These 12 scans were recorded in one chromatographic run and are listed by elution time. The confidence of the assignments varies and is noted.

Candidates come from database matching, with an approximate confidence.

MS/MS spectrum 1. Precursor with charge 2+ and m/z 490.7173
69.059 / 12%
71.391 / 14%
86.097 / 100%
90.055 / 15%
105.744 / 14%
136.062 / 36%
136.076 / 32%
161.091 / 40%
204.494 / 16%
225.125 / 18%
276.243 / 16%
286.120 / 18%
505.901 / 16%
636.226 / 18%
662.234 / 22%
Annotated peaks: 86.097 is Imm-L/I; 90.055 is y1; 136.076 is Imm-Y; 161.091 is y2; 636.226 is b5
Sequences that fit:
- NDENYALAA (75%)

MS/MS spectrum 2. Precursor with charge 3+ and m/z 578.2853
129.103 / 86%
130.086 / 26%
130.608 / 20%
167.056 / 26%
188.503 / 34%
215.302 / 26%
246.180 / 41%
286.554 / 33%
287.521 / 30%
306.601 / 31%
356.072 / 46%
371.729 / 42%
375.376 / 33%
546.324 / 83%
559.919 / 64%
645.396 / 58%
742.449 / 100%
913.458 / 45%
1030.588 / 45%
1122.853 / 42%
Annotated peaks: 129.103 is y1-18; 130.086 is y1-17; 246.180 is y2; 371.729 is y7(2+); 546.324 is y5; 645.396 is y6; 742.449 is y7
Sequences that fit:
- M(+15.99)KFDFDTSPVGKDVK isolated at M+3 (90%)
Bond coverage: 4 of 14

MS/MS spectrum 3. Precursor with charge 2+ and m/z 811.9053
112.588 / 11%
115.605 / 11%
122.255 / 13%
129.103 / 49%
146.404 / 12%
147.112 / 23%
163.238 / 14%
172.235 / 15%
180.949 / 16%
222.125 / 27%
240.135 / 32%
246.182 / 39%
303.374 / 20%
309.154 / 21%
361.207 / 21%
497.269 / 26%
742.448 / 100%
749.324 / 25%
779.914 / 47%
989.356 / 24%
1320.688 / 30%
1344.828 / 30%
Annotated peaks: 129.103 is y1-18; 147.112 is y1; 246.182 is y2; 361.207 is y3; 497.269 is int(PVGKD); 742.448 is y7
Sequences that fit:
- FDFDQDLPVGKDVK (85%)
Bond coverage: 4 of 13

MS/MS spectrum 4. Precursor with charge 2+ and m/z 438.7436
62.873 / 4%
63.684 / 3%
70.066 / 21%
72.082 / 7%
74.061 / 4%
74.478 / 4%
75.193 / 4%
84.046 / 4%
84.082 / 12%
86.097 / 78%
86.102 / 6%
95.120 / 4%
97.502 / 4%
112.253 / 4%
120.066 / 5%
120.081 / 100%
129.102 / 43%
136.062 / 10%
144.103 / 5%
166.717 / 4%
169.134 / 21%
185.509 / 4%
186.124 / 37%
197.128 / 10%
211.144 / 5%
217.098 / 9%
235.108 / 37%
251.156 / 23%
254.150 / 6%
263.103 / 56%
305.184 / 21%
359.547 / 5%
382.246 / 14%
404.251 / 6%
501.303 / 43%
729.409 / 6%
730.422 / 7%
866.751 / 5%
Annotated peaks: none made
Sequences that fit: no peptide assigned

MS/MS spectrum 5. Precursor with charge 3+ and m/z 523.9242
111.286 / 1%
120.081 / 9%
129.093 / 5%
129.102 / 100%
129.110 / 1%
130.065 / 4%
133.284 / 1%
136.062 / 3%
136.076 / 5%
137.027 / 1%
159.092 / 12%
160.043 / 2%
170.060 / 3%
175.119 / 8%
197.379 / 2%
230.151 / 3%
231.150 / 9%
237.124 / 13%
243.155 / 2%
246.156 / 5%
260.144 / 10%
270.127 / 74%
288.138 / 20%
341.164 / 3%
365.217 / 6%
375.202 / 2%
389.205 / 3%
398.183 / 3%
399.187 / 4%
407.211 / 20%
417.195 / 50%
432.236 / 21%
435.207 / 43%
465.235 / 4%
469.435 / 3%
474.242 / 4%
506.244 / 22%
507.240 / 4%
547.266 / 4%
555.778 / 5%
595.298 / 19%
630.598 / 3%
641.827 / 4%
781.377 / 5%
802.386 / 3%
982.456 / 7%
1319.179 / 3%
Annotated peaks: none made
Sequences that fit: no peptide assigned

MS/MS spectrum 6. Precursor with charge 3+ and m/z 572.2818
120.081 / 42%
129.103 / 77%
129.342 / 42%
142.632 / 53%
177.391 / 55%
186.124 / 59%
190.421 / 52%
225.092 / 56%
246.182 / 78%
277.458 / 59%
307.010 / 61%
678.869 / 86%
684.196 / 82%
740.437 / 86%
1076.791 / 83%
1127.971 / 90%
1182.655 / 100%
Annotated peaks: 120.081 is Imm-F; 129.103 is y1-18; 246.182 is y2
Sequences that fit:
- KFDFDDDSPVGKDVK isolated at M+3 (45%)

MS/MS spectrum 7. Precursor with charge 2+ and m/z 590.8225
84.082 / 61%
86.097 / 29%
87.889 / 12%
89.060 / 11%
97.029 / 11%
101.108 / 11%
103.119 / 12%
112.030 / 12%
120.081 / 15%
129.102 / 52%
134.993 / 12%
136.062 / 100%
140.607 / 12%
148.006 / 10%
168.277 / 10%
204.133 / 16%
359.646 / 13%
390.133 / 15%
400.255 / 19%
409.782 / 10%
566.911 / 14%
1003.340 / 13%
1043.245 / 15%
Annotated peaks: 84.082 is Imm-K-17; 101.108 is a1; 120.081 is Imm-F; 129.102 is y1-18; 204.133 is y2; 400.255 is y4
Sequences that fit:
- KFDFDKPVGK (60%)

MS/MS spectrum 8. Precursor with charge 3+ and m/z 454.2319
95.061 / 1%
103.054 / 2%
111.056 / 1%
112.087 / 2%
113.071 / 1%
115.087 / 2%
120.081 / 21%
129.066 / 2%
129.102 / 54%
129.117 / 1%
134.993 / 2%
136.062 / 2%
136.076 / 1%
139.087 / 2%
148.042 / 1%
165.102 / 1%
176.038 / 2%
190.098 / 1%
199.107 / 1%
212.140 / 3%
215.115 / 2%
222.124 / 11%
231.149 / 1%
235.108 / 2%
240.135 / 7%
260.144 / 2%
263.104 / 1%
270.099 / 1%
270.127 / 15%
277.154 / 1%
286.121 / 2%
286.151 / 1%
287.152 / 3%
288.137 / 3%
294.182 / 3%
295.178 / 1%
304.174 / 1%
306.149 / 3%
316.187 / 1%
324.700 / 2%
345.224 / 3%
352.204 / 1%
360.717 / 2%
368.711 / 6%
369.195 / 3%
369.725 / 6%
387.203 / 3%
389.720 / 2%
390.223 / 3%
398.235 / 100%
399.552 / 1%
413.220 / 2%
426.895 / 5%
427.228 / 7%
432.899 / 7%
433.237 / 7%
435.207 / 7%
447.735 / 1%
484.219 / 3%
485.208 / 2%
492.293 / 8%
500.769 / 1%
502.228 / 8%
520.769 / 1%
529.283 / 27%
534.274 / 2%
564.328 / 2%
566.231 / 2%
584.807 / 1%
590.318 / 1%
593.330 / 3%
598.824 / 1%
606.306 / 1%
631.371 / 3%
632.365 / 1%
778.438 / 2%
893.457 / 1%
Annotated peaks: none made
Sequences that fit: unknown

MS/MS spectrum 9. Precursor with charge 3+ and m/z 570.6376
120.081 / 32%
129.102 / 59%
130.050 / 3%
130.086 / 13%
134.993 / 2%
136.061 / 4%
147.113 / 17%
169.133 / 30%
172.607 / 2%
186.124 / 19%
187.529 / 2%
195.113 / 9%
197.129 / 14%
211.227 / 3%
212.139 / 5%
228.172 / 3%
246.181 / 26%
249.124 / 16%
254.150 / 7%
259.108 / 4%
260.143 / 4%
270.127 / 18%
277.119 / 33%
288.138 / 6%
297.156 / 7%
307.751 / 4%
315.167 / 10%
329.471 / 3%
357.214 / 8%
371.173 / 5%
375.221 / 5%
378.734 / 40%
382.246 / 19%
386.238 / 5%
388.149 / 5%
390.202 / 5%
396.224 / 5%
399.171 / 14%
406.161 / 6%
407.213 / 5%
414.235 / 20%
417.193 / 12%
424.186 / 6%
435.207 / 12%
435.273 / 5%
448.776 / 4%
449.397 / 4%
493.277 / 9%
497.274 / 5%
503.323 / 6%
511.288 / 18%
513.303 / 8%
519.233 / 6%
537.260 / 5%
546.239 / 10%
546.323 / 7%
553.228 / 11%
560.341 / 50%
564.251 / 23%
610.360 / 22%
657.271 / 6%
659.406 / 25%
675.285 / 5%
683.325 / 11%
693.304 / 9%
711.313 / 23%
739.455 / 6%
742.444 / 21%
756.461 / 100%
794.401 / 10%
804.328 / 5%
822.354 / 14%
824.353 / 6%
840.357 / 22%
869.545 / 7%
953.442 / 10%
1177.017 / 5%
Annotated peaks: none made
Sequences that fit: no reliable match

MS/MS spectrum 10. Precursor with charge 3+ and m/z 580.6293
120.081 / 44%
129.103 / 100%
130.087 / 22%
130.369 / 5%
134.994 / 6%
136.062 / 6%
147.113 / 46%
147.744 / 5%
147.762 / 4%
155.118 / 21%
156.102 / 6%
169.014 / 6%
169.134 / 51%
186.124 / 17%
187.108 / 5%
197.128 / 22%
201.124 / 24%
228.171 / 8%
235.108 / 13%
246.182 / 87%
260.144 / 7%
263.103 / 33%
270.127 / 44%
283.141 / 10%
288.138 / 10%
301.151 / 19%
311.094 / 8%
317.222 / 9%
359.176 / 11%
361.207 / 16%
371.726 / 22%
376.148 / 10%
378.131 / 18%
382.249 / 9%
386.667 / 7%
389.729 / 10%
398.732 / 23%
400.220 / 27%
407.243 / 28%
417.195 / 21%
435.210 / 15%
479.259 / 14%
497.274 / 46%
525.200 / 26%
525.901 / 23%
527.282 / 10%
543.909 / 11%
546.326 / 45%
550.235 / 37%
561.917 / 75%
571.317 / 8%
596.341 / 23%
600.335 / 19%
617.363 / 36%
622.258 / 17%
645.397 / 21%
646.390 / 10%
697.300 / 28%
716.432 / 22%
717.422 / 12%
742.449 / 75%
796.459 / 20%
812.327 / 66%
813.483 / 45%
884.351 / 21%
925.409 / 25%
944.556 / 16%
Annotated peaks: 120.081 is Imm-F; 129.103 is y1-18; 130.087 is y1-17; 147.113 is y1; 228.171 is y2-18; 235.108 is a2; 246.182 is y2; 263.103 is b2; 301.151 is int(GKD); 361.207 is y3; 371.726 is y7(2+); 378.131 is int(DFD); 382.249 is int(PVGK); 400.220 is int(VGKD); 497.274 is int(PVGKD); 525.200 is b4; 546.326 is y5; 596.341 is int(PVGKDV); 622.258 is b5; 645.397 is y6; 742.449 is y7; 884.351 is b7
Sequences that fit:
- FDFDPFDLPVGKDVK isolated at M+1 (99%)
Bond coverage: 10 of 14

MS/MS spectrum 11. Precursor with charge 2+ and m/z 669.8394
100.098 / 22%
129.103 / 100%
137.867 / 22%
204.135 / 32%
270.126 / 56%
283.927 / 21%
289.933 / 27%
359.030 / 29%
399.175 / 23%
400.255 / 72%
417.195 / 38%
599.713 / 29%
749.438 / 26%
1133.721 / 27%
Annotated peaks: 129.103 is y1-18; 204.135 is y2; 400.255 is y4
Sequences that fit:
- KFDFDGDLPVGK isolated at M+1 (60%)

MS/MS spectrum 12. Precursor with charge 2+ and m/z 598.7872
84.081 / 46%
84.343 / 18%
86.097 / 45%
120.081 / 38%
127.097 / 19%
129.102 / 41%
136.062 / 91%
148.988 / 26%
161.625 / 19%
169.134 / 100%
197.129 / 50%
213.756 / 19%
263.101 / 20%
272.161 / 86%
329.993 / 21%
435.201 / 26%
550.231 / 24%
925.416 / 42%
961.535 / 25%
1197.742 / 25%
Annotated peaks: 84.081 is Imm-K-17; 86.097 is Imm-L/I; 120.081 is Imm-F; 272.161 is y3; 435.201 is b3; 550.231 is b4; 925.416 is b7
Sequences that fit:
- (+27.99)-MKFDFDLPVG (35%)

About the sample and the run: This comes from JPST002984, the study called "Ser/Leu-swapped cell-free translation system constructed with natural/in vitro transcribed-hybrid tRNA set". Recorded for this sample: organism: none (cell-free translation system, Escherichia coli components); material: cell-free translation products (peptides). The enzyme used for digestion was trypsin. Acquired on Q Exactive with HCD.